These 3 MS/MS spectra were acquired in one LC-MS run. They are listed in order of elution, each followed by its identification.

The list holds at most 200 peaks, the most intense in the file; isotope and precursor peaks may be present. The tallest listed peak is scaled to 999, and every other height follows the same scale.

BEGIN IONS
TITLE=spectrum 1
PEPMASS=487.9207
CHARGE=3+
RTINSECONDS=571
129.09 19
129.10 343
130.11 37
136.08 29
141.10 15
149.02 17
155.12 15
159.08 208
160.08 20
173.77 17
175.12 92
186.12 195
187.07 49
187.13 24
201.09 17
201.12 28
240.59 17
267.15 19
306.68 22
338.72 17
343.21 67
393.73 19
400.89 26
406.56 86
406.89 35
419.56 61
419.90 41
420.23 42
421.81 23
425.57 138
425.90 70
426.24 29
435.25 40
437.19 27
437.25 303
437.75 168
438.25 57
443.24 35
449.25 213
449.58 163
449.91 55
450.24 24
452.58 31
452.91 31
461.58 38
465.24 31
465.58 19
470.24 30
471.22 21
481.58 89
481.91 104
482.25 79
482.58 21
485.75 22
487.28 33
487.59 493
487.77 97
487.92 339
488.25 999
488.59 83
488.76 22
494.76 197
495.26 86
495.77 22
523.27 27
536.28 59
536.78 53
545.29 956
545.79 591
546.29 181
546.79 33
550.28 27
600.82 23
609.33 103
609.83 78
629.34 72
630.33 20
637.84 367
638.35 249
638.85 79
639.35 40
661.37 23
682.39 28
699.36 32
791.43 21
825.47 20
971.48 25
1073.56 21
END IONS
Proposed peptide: DAGKTDSSSLRPAR at M+1
Conf.: 99%
PTMs: none
Formula: C58H101N21O23
Intensity explained: 71%
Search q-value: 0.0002
Protein's organism: Homo sapiens
Precursor neutral mass: 1460.740 Da (M+1 peak)
Explained peaks: y1+ at 175.12 | y3+ at 343.21 | y7++ at 393.73 | y8++ at 437.25 | y9++ at 494.76 | y10++ at 545.29 | y11++ at 609.33 | y11+++ at 406.56 | y12++ at 637.84 | y12+++ at 425.57 | y13+++ at 449.25 | b2+ at 187.07 | y9-H2O++ at 485.75 | y10-H2O++ at 536.28 | y11-NH3++ at 600.82 | y12-NH3++ at 629.34 | a2+ at 159.08 | precursor-H2O+++ at 481.58 | precursor-NH3+++ at 481.91 | precursor+++ at 487.59 | int(GK) at 186.12 | int(SL) at 201.12 | a2+ isotope at 160.08 | int(GK) isotope at 187.13 | y11+++ isotope at 406.89 | y12+++ isotope at 425.90 | y12+++ 2nd isotope at 426.24 | y8++ isotope at 437.75 | y8++ 2nd isotope at 438.25 | y13+++ isotope at 449.58 | y13+++ 2nd isotope at 449.91 | y13+++ 3rd isotope at 450.24 | precursor-NH3+++ isotope at 482.25 | precursor-NH3+++ 2nd isotope at 482.58 | precursor+++ isotope at 487.92 | y9++ isotope at 495.26 | y9++ 2nd isotope at 495.77 | y10-H2O++ isotope at 536.78 | y10++ isotope at 545.79 | y10++ 2nd isotope at 546.29 | y10++ 3rd isotope at 546.79 | y11++ isotope at 609.83 | y12++ isotope at 638.35 | y12++ 2nd isotope at 638.85 | y12++ 3rd isotope at 639.35

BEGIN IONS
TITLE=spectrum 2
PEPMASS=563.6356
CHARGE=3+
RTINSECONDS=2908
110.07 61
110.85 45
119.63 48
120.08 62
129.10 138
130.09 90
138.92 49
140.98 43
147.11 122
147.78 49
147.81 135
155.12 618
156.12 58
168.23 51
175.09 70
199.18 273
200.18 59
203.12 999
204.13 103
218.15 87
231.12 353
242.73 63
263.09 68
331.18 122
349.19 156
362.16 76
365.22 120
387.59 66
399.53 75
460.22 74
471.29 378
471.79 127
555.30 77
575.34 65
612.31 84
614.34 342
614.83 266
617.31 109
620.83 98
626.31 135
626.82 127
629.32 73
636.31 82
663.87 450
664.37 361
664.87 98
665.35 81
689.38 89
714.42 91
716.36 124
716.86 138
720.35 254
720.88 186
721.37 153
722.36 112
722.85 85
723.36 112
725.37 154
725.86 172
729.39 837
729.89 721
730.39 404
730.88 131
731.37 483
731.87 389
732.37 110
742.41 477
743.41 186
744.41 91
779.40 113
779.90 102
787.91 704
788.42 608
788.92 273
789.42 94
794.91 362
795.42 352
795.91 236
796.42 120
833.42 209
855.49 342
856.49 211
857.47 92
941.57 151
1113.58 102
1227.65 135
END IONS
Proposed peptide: VMMVNGDHRIGIFAK at M+1
Conf.: 90%
PTMs: none
Formula: C74H122N22O19S2
Intensity explained: 45%
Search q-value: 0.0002
Protein's organism: Homo sapiens
Precursor neutral mass: 1687.885 Da (M+1 peak)
Explained peaks: y1+ at 147.11 | y2+ at 218.15 | y3+ at 365.22 | y8+ at 941.57 | y8++ at 471.29 | y11+ at 1227.65 | y11++ at 614.34 | y12++ at 663.87 | y13++ at 729.39 | y14++ at 794.91 | b2+ at 231.12 | b3+ at 362.16 | y1-H2O+ at 129.10 | y1-NH3+ at 130.09 | y13-NH3++ at 720.88 | a2+ at 203.12 | int(MM) at 263.09 | immonium H at 110.07 | immonium F at 120.08 | a2+ isotope at 204.13 | y8++ isotope at 471.79 | y11++ isotope at 614.83 | y12++ isotope at 664.37 | y12++ 2nd isotope at 664.87 | y13++ isotope at 729.89 | y13++ 2nd isotope at 730.39 | y14++ isotope at 795.42 | y14++ 2nd isotope at 795.91

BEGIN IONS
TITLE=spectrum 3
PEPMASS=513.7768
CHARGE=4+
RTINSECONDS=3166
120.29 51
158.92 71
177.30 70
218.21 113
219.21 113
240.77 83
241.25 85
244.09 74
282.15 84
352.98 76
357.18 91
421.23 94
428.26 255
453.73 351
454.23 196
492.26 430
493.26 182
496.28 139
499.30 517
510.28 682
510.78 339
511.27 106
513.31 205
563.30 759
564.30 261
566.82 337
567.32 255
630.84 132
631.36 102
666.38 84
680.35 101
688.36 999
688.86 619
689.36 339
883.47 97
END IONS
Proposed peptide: VQQHRQEIIQDLAAM(+15.99)VR at M+1
Conf.: 99%
PTMs: oxidation on M15
Formula: C86H147N29O27S
Intensity explained: 84%
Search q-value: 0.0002
Protein's organism: Homo sapiens
Precursor neutral mass: 2051.078 Da (M+1 peak)
Explained peaks: y3+ at 421.23 | y4+ at 492.26 | y5+ at 563.30 | y5++ at 282.15 | b7++ at 453.73 | b8++ at 510.28 | b9++ at 566.82 | b10++ at 630.84 | b11++ at 688.36 | y4-CH4SO+ at 428.26 | y5-CH4SO+ at 499.30 | int(QD) at 244.09 | int(IQD) at 357.18 | b7++ isotope at 454.23 | y4+ isotope at 493.26 | b8++ isotope at 510.78 | b8++ 2nd isotope at 511.27 | y5+ isotope at 564.30 | b9++ isotope at 567.32 | b11++ isotope at 688.86 | b11++ 2nd isotope at 689.36

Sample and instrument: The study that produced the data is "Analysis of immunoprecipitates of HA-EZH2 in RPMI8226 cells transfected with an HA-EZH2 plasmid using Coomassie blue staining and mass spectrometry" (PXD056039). Taxonomy: Homo sapiens. Experimental condition: strain: RPMI8226; material: myeloma cell line immunoprecipitate; genotype: transfected with HA-EZH2 plasmid; treatment: anti-HA immunoprecipitation (bait HA-EZH2); extract: anti-HA immunoprecipitate, SDS-PAGE gel band, trypsin digest. Proteins were digested with trypsin. The instrument was LTQ Orbitrap, and the fragmentation method was HCD.